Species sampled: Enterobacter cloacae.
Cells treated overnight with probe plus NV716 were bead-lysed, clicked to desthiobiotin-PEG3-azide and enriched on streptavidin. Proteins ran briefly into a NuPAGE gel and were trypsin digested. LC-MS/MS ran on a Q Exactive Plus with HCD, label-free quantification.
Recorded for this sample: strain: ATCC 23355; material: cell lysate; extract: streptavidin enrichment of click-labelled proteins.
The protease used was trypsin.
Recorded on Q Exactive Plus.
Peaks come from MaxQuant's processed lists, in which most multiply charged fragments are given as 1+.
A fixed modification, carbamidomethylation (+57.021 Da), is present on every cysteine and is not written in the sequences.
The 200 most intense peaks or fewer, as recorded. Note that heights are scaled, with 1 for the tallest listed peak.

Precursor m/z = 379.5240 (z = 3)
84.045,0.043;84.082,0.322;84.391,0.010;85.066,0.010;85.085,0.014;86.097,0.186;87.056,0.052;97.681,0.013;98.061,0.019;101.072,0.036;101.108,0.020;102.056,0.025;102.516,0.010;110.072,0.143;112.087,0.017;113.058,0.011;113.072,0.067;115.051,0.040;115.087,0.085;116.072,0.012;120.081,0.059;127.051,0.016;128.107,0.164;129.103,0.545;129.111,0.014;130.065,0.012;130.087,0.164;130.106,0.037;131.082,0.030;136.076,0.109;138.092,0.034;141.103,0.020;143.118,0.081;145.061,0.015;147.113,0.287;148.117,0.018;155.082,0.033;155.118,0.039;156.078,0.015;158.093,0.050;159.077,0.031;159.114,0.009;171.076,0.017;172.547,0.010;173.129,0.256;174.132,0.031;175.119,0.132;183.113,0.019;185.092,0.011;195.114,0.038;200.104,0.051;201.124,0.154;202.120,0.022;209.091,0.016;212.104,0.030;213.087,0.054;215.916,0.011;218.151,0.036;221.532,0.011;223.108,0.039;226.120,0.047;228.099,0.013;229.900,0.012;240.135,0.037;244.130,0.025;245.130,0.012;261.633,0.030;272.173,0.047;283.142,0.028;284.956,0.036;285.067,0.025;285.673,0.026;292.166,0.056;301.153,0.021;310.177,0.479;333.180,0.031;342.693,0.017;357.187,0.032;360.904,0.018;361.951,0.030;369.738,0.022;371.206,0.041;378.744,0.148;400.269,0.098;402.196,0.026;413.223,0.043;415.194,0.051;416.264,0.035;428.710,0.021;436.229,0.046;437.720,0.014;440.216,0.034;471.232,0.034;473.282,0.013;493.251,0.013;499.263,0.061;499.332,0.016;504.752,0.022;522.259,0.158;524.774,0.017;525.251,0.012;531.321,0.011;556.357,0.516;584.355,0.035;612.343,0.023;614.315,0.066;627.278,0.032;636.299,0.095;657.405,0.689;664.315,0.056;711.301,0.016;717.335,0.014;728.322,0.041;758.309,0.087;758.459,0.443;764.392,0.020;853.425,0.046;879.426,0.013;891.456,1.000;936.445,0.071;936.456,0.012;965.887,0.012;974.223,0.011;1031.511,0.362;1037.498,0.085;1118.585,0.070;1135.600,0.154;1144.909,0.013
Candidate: VTGDKNPDYK (confidence 99%)
Formula: C49H77N13O18
Intensity explained: 32%
Cleavages seen: 8 of 9
Order not shown by the fragments: P7-D8
Assigned peaks:
m/z 147.11: y1
m/z 310.18: y2
m/z 522.26: y4
m/z 261.63: y4^2
m/z 636.30: y5
m/z 764.39: y6
m/z 879.43: y7
m/z 440.22: y7^2
m/z 936.45: y8
m/z 1037.50: y9
m/z 201.12: b2
m/z 129.10: y1-18
m/z 130.09: y1-17
m/z 292.17: y2-18
m/z 183.11: b2-18
m/z 240.14: b3-18
m/z 173.13: a2
m/z 301.15: internal-GDK
m/z 415.19: internal-GDKN
m/z 84.08: imm. K-17
m/z 87.06: imm. N
m/z 101.11: imm. K
m/z 136.08: imm. Y
m/z 85.09: imm. K-17 M+1
m/z 148.12: y1 M+1
m/z 174.13: a2 M+1